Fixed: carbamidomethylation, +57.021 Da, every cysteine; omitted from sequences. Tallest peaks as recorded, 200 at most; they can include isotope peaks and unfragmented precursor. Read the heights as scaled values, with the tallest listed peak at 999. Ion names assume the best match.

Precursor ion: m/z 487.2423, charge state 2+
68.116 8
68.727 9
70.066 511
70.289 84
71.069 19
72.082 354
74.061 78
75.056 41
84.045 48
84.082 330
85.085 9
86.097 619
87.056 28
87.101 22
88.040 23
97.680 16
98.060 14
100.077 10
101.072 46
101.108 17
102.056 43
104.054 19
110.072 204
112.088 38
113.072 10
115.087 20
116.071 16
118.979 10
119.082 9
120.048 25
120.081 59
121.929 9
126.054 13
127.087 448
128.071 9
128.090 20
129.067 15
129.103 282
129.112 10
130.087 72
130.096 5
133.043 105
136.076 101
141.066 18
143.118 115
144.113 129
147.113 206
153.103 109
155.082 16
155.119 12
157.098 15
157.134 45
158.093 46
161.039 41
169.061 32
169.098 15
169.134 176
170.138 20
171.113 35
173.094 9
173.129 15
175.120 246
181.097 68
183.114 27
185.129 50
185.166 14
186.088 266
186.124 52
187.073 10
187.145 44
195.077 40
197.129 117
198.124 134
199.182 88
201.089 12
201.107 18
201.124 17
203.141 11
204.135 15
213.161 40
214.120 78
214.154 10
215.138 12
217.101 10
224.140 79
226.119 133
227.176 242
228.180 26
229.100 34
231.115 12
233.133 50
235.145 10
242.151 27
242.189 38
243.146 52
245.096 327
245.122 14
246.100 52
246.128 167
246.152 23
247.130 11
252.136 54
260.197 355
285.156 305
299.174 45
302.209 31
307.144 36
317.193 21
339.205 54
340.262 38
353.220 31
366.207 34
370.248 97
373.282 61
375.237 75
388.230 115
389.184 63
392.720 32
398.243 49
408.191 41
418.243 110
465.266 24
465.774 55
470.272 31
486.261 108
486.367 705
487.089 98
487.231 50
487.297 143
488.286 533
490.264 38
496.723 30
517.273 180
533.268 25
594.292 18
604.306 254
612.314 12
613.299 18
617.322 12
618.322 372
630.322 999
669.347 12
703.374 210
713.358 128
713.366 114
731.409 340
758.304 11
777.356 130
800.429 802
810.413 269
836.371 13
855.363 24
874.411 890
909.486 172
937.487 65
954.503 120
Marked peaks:
175.120  y1 +R
418.243  y4 +GSV
533.268  y5 +D
630.322  y6 +P
777.356  y7 +M(ox)
389.184  y7^2
874.411  y8 +P
197.129  b2 +VP
158.093  y1-NH3
612.314  y6-H2O
613.299  y6-NH3
713.358  y7-CH4SO
810.413  y8-CH4SO
169.134  a2
70.066  P immonium
72.082  V immonium
88.040  D immonium
104.054  M immonium
112.088  R-NH3 immonium
71.069  P immonium iso1
170.138  a2 iso1
Possible peptides:
1) VPM(ox)PDGSVR, very high, 99%

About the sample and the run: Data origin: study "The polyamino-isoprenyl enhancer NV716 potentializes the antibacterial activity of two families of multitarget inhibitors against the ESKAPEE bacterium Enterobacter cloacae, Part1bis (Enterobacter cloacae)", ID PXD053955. This one is from Enterobacter cloacae. Protease used: trypsin. Instrument for these spectra: Q Exactive Plus. Processing: isotope clusters collapsed and converted to charge 1; other peaks left as measured.